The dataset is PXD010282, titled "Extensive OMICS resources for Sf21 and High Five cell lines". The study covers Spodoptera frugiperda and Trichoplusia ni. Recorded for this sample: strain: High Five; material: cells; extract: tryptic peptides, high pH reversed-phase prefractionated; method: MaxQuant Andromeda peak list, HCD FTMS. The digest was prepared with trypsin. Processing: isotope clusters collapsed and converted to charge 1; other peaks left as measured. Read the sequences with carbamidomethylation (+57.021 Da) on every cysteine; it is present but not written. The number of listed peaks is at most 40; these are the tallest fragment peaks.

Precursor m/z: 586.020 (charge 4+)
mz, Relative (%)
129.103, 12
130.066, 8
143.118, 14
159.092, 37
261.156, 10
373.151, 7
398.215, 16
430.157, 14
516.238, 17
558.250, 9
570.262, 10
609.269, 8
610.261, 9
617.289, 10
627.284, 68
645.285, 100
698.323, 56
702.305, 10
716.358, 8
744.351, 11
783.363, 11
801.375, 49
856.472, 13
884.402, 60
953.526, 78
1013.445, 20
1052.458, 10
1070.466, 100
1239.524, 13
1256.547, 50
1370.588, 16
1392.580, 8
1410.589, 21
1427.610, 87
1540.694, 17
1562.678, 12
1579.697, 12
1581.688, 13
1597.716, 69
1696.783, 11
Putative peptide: SKN(deam)GGAEVGLGNWGEWAGGDHNK (probable)
Molecular formula: C100H145N31O35 | Matched intensity: 83% | Bond coverage: 15 of 22 | Protein match: Glucosidase 2 subunit beta (LOC113496754, A0A7E5VUD8) | Observed mass: 2340.051 Da
Fragment annotation:
1070.466,y10+
645.285,b7+
1427.610,y13+
1597.716,y15+
627.284,y6+
884.402,y8+
698.323,y7+
1256.547,y11+
801.375,b9+
159.092,immonium W
1410.589,y13-NH3+
1013.445,y9+
1540.694,y14+
516.238,b6+
398.215,y3+
1370.588,y12+
1239.524,y11-NH3+
129.103,y1-H2O+
1579.697,y15-H2O+
783.363,b9-H2O+
1696.783,y16+
744.351,b8+
617.289,a7+
570.262,y5+
261.156,y2+
1052.458,y10-H2O+
610.261,y6-NH3+
716.358,a8+
373.151,int WGE